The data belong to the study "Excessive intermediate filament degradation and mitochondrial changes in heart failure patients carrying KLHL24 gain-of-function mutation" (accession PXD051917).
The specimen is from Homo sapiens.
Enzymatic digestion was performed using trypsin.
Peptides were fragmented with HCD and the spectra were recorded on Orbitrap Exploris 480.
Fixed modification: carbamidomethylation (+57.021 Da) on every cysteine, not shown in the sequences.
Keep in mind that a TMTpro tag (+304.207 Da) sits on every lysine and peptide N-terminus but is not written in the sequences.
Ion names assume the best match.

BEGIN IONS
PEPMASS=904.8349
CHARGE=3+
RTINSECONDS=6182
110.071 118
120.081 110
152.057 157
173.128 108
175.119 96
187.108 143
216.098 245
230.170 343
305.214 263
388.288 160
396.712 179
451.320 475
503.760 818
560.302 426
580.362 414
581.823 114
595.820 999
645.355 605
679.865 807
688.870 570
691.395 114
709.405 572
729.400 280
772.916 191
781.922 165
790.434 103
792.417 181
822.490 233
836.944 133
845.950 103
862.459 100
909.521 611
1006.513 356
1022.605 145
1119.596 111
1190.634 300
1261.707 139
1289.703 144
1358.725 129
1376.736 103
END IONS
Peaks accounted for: y1 (451.320); y2 (580.362); y3 (709.405); y4 (822.490); y5 (909.521); y6 (1022.605); b4 (792.417); b4^2 (396.712); b6 (1006.513); b6^2 (503.760); b7 (1119.596); b7^2 (560.302); b8 (1190.634); b8^2 (595.820); b9 (1289.703); b9^2 (645.355); b10 (1376.736); b10^2 (688.870); b12^2 (781.922); b13^2 (845.950); y3-H2O (691.395); b10-H2O (1358.725); b10-H2O^2 (679.865); b11-H2O^2 (729.400); b12-H2O^2 (772.916); b13-H2O^2 (836.944); a9 (1261.707); internal VS (187.108); internal SQ (216.098); intact tag (305.214)
Rank 1: RSEDVDLAVSVSQISIEEK [almost certain, 99%]
Chemical formula: C104[13C]14H200N26[15N]4O41
Share of listed intensity explained: 88%
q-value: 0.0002
Source protein: Isoform Delta of Glycogenin-2 (GYG2, O15488-4)
Location: 374-392
Order taken from the database: R1-D4, V5-D6, V11-S12